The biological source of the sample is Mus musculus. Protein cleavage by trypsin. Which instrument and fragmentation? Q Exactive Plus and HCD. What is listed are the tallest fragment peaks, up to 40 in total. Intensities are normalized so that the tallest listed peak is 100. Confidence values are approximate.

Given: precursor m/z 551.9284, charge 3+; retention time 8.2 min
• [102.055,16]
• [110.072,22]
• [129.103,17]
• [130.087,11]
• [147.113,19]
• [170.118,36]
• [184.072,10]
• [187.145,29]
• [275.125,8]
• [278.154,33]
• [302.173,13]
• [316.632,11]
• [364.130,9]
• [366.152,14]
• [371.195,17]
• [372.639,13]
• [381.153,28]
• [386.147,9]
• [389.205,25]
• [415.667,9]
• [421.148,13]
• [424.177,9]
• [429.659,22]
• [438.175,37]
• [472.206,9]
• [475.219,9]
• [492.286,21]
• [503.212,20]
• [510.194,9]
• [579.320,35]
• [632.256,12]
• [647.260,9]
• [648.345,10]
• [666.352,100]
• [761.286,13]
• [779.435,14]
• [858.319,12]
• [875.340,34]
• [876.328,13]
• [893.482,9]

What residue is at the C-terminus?
K = lysine.

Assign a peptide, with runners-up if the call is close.
NNHHEENISSK(+86.04)MK (fairly confident, 90%)

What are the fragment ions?
102.06 [imm(E)], 110.07 [imm(H)], 129.10 [y1-H2O], 130.09 [y1-NH3], 147.11 [y1], 275.13 [int(HH)], 278.15 [y2], 302.17 [int(SK(+86.04))], 316.63 [b5^2], 366.15 [b3], 371.20 [int(SSK(+86.04)-H2O)], 372.64 [b6-NH3^2], 381.15 [b6^2], 389.21 [int(SSK(+86.04))], 429.66 [b7-NH3^2], 438.18 [b7^2], 475.22 [a4], 492.29 [y3], 503.21 [b4], 510.19 [int(HEEN)], 579.32 [y4], 632.26 [b5], 648.35 [y5-H2O], 666.35 [y5], 779.44 [y6], 858.32 [b7-NH3], 875.34 [b7], 893.48 [y7]

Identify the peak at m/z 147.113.
The ion observed at m/z 147.113 is y1. It represents the last residue (K), charge 1+.